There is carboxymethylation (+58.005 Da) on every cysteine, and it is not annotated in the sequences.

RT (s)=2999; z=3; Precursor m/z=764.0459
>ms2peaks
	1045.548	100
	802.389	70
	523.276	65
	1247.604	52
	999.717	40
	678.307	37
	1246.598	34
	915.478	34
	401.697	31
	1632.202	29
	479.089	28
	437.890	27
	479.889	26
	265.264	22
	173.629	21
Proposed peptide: IRENM[+15.9949]AALQSDPQQQELFR [0.60]
Matched peaks:
ion	m/z
y8	1045.548
y8^2+	523.276
y10	1247.604
b7	802.389
b7^2+	401.697
b8	915.478

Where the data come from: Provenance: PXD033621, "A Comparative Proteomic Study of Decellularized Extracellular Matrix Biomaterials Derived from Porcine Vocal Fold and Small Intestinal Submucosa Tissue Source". Sample source (organism): Sus scrofa. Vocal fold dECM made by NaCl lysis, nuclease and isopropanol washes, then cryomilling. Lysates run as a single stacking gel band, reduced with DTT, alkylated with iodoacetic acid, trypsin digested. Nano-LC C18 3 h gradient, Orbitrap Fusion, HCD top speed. Experimental condition: material: vocal fold; treatment: native (not decellularized). Enzyme: trypsin. For these measurements the instrument was Orbitrap Fusion.